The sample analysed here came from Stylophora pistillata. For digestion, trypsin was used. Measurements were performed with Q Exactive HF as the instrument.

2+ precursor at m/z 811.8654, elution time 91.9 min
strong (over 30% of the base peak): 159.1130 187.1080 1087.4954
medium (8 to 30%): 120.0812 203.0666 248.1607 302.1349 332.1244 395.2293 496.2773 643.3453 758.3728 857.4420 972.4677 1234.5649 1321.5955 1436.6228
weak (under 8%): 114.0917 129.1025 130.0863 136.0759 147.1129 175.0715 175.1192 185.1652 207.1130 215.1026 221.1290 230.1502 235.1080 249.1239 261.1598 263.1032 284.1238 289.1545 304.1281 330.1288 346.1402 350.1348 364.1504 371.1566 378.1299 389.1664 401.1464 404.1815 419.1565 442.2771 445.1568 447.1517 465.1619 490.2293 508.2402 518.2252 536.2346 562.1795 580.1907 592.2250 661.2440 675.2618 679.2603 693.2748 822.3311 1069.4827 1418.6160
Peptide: SVDSFDDVDFTFTK (confidence 99%)
Formula: C73H103N15O27
Theoretical neutral mass: 1621.7148 Da
Precursor mass error: +0.9 ppm
Intensity explained: 90%
Bonds covered: 12 of 13
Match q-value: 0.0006
Specificity: one end was not made by the enzyme
Residues the ladder does not order: S1-V2
Peak assignments: y1 147.1129; y2 248.1607; y3 395.2293; y4 496.2773; y5 643.3453; y6 758.3728; y7 857.4420; y8 972.4677; y9 1087.4954; y10 1234.5649; y11 1321.5955; y12 1436.6228; b2 187.1080; b3 302.1349; b4 389.1664; b5 536.2346; y1-H2O 129.1025; y1-NH3 130.0863; y2-H2O 230.1502; y9-H2O 1069.4827; y12-H2O 1418.6160; b3-H2O 284.1238; b4-H2O 371.1566; b5-H2O 518.2252; a2 159.1130; a5 508.2402; internal DS-CO 175.0715; internal DS 203.0666; internal SF-CO 207.1130; internal VD 215.1026; internal FT-CO 221.1290; internal SF 235.1080; internal FT 249.1239; internal FD 263.1032; internal DDV 330.1288; internal DSF-H2O 332.1244; internal DFT-H2O 346.1402; internal DSF 350.1348; internal DFT 364.1504; internal FDD 378.1299; internal DDVD 445.1568; internal DSFD 465.1619; imm(F) 120.0812